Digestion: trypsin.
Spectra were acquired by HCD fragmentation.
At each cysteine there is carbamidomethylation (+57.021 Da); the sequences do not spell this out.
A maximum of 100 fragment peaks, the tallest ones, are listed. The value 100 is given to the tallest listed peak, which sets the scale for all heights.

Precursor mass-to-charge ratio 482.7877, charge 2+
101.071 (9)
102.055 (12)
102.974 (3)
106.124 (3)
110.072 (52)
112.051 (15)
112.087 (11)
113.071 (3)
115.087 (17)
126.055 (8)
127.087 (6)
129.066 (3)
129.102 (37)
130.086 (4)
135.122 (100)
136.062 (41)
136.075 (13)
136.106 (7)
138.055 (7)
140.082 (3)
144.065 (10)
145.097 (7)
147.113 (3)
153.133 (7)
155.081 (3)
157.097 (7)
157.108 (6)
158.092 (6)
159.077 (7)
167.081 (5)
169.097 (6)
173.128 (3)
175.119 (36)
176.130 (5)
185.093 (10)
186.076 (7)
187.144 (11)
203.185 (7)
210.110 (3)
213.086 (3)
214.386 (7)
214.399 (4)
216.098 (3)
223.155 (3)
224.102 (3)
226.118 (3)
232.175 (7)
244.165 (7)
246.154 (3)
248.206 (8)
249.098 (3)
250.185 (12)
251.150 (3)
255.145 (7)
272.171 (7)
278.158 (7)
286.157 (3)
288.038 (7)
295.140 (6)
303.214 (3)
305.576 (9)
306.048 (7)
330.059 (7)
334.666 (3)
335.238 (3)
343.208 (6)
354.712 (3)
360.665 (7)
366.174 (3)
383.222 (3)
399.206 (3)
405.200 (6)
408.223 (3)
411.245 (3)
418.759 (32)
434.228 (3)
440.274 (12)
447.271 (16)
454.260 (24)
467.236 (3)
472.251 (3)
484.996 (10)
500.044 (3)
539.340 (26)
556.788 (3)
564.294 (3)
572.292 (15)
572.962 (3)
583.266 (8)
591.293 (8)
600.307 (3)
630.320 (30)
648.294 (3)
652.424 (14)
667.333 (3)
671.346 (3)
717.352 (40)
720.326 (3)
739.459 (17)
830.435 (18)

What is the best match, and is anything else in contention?
AGPSIVHRK
Probability: 99%

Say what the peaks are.
147.113: y1
303.214: y2
440.274: y3
539.340: y4
652.424: y5
739.459: y6
418.759: y7^2+
447.271: y8^2+
129.066: b2
226.118: b3
129.102: y1-18
130.086: y1-17
295.140: b4-18
408.223: b5-18
101.071: a2
110.072: immonium H
112.087: immonium R-17

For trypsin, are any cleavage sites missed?
The enzyme failed to cut after R8, giving a count of 1.

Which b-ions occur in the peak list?
b2 and b3.

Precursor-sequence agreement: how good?
We calculate m/z 482.7880, so the error is -0.6 ppm.

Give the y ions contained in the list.
y1, y2, y3, y4, y5, y6, y7 and y8.